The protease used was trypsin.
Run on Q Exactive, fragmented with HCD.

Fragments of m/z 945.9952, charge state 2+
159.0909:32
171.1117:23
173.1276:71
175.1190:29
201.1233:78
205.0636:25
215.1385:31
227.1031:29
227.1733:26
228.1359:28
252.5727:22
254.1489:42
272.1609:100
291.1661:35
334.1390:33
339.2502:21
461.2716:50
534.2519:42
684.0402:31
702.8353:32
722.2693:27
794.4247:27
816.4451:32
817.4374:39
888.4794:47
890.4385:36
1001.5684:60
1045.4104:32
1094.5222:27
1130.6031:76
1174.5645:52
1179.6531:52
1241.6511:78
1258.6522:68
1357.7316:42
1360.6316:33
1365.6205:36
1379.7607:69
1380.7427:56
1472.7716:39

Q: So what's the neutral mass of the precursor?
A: With 1.00728 as the proton mass, (m/z − 1.00728) × 2 = 1889.976 Da.

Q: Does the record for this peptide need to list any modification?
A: Negative.

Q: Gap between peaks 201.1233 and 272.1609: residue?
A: Gap 71.0376: alanine (A), residue mass 71.0371.

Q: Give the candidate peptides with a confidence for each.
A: SLAFDVQELADQLGLGSK
Probability: 99%

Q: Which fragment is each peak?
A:
- 291.1661: y3+ +GSK
- 461.2716: y5+ +GL
- 817.4374: y8+ +DQL
- 888.4794: y9+ +A
- 1001.5684: y10+ +L
- 1130.6031: y11+ +E
- 1258.6522: y12+ +Q
- 1357.7316: y13+ +V
- 1472.7716: y14+ +D
- 201.1233: b2+ +SL
- 272.1609: b3+ +A
- 534.2519: b5+ +FD
- 1241.6511: y12-NH3+
- 254.1489: b3-H2O+
- 173.1276: a2+
- 171.1117: internal LG
- 228.1359: internal VQ
- 334.1390: internal AFD

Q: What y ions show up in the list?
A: y3, y5, y8, y9, y10, y11, y12, y13 and y14.

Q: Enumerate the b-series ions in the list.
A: b2, b3 and b5.

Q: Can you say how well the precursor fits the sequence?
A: A theoretical m/z of 945.9940 puts the error at +1.3 ppm.

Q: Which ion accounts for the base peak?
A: You are looking at b3+ at m/z 272.1609, which corresponds to the first 3 residues (SLA), charge 1+.